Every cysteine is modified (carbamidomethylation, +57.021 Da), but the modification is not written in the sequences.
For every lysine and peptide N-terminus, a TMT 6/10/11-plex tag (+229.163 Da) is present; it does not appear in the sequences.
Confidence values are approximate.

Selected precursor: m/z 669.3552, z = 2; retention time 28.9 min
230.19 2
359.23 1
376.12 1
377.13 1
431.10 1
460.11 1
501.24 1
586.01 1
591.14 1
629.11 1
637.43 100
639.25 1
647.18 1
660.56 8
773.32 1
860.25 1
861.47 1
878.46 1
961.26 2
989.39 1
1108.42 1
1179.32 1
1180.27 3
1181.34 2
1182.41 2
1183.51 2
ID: FTSPQAGASSR
Est. probability: 90%
PTMs: only the fixed ones; Molecular formula: C54[13C]4H93N16[15N]O19; Precursor error: +1.5 ppm; Explained intensity: 2%; Bonds covered: 1 of 10; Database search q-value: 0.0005; Protein: Cortactin-binding protein 2 (Cttnbp2, B9EJA2); Location: 496-506; Organism: Mus musculus; Neutral mass: 1336.696 Da
Ion assignments: [(961.26, "y10")]

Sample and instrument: The study covers Homo sapiens and Mus musculus. The sample: material: hippocampus; tmt channels: Ubqln2 knockout and wild type littermates mixed; method: TMT10-plex SPS-MS3, Orbitrap Fusion; fraction: 8. Enzyme: trypsin. Fragmentation was carried out by CID. Fragment tolerance: 0.5 m/z.